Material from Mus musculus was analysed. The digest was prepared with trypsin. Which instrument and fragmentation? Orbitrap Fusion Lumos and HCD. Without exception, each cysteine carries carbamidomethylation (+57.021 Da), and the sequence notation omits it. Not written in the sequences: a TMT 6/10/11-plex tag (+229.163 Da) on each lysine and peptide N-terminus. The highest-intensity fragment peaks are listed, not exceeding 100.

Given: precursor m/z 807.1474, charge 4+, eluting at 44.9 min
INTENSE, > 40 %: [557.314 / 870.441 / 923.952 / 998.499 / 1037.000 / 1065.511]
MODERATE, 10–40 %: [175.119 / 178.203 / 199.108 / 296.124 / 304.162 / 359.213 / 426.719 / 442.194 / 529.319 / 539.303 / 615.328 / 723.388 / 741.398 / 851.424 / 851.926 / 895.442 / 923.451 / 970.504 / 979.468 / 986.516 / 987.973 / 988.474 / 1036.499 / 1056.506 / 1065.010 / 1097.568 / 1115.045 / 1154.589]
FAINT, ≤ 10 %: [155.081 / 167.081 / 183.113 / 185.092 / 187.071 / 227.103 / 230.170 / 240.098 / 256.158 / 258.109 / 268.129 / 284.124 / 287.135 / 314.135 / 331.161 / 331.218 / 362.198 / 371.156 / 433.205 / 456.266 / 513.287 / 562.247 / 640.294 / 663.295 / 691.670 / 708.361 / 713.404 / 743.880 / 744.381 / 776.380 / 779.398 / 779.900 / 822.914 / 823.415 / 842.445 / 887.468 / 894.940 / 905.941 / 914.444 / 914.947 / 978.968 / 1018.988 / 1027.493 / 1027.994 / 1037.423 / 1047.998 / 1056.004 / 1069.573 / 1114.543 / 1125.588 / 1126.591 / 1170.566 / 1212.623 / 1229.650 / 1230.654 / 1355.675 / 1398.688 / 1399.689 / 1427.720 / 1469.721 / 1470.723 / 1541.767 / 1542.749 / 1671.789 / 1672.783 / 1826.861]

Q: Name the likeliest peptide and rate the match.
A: EPTPSEQVGPEGSGSAAGESRPILTEEER
Match probability: 99%

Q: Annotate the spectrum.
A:
| m/z | ion |
|---|---|
| 155.081 | int(GP) |
| 167.081 | int(PS-H2O) |
| 175.119 | y1 |
| 185.092 | int(PS) |
| 187.071 | int(EG) |
| 199.108 | int(PT) |
| 227.103 | int(PE) |
| 230.170 | whole tag |
| 240.098 | int(EQ-H2O) |
| 258.109 | int(EQ) |
| 284.124 | int(GPE) |
| 287.135 | y2-NH3 |
| 296.124 | int(PSE-H2O) |
| 304.162 | y2 |
| 314.135 | int(PSE) |
| 331.218 | a1 |
| 359.213 | b1 |
| 371.156 | int(PEGS) |
| 433.205 | y3 |
| 442.194 | int(PSEQ) |
| 456.266 | b2 |
| 529.319 | a3 |
| 539.303 | b3-H2O |
| 557.314 | b3 |
| 562.247 | y4 |
| 615.328 | y10++ |
| 640.294 | int(PTPSEQ) |
| 663.295 | y5 |
| 708.361 | y12++ |
| 713.404 | a5 |
| 723.388 | b5-H2O |
| 741.398 | b5 |
| 743.880 | y13++ |
| 744.381 | y13++ 13C |
| 776.380 | y6 |
| 779.398 | y14++ |
| 779.900 | y14++ 13C |
| 822.914 | y15++ |
| 823.415 | y15++ 13C |
| 842.445 | a6 |
| 851.424 | y16++ |
| 851.926 | y16++ 13C |
| 870.441 | b6 |
| 894.940 | y17++ |
| 895.442 | y17++ 13C |
| 914.444 | y18-H2O++ |
| 914.947 | y18-H2O++ 13C |
| 923.451 | y18++ |
| 923.952 | y18++ 13C |
| 970.504 | a7 |
| 978.968 | y19-H2O++ |
| 979.468 | y19-NH3++ |
| 986.516 | y8 |
| 987.973 | y19++ |
| 988.474 | y19++ 13C |
| 998.499 | b7 |
| 1027.493 | y20-H2O++ |
| 1027.994 | y20-NH3++ |
| 1036.499 | y20++ |
| 1056.004 | y21-H2O++ |
| 1056.506 | y21-NH3++ |
| 1065.010 | y21++ |
| 1069.573 | a8 |
| 1097.568 | b8 |
| 1114.543 | y22++ |
| 1125.588 | y9-NH3 |
| 1126.591 | a9 |
| 1154.589 | b9 |
| 1212.623 | y10-NH3 |
| 1229.650 | y10 |
| 1230.654 | y10 13C |
| 1398.688 | y12-NH3 |
| 1399.689 | y12-NH3 13C |
| 1469.721 | y13-NH3 |
| 1470.723 | y13-NH3 13C |

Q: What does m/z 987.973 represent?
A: The ion observed at m/z 987.973 is y19++. It represents the last 19 residues (EGSGSAAGESRPILTEEER), charge 2+.

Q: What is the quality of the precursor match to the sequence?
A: The calculated m/z is 807.1482, so the error is -1.0 ppm.

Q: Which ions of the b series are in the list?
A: b1, b2, b3, b5, b6, b7, b8 and b9.

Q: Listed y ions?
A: y1, y2, y3, y4, y5, y6, y8, y10, y12, y13, y14, y15, y16, y17, y18, y19, y20, y21 and y22.